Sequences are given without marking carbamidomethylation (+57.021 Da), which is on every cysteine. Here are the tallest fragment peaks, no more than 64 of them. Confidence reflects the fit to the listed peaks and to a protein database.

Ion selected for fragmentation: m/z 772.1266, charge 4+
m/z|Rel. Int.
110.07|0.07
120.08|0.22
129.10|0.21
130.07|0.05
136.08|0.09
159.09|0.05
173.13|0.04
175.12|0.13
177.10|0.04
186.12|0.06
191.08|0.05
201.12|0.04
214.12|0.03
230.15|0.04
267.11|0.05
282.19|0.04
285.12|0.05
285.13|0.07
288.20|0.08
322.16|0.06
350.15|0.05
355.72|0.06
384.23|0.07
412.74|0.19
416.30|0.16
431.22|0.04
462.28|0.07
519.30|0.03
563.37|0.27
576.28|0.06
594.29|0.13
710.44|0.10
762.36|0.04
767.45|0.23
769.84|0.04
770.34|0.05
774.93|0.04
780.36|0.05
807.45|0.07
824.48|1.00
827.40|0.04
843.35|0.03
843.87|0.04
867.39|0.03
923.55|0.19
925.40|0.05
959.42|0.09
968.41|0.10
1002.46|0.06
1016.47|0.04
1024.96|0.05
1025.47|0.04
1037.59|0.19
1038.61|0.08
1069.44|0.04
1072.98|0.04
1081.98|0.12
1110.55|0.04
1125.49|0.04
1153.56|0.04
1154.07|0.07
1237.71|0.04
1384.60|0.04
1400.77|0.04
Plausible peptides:
* GGSTKYWSGNSEFHFYSINVGGFFKLR, 0.99
Modifications: none
Formula: C145H201N37O39
Error: -3.5 ppm
Matched intensity: 84%
Bond coverage: 18 of 26
Residues the ladder does not order: G1-K5, G9-S11, E12-H14
Interpreted peaks:
m/z 175.12: y1
m/z 288.20: y2
m/z 416.30: y3
m/z 563.37: y4
m/z 282.19: y4++
m/z 710.44: y5
m/z 355.72: y5++
m/z 767.45: y6
m/z 384.23: y6++
m/z 824.48: y7
m/z 412.74: y7++
m/z 923.55: y8
m/z 462.28: y8++
m/z 1037.59: y9
m/z 519.30: y9++
m/z 1237.71: y11
m/z 1400.77: y12
m/z 1153.56: y20++
m/z 431.22: b5
m/z 594.29: b6
m/z 780.36: b7
m/z 867.39: b8
m/z 1125.49: b11
m/z 769.84: b14++
m/z 968.41: b17++
m/z 1024.96: b18++
m/z 1081.98: b19++
m/z 807.45: y7-NH3
m/z 285.12: b4-H2O
m/z 576.28: b6-H2O
m/z 762.36: b7-H2O
m/z 959.42: b17-H2O++
m/z 1072.98: b19-H2O++
m/z 173.13: internal-SI-CO
m/z 186.12: internal-NV-CO
m/z 201.12: internal-SI
m/z 214.12: internal-NV
m/z 230.15: internal-TK
m/z 285.13: internal-FH
m/z 322.16: internal-YW-CO
m/z 350.15: internal-YW
m/z 110.07: Imm-H
m/z 120.08: Imm-F
m/z 136.08: Imm-Y
m/z 159.09: Imm-W
m/z 770.34: b14++ isotope
m/z 1154.07: y20++ isotope

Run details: The sample material stems from Homo sapiens. Protease used: trypsin. Which fragmentation method? HCD.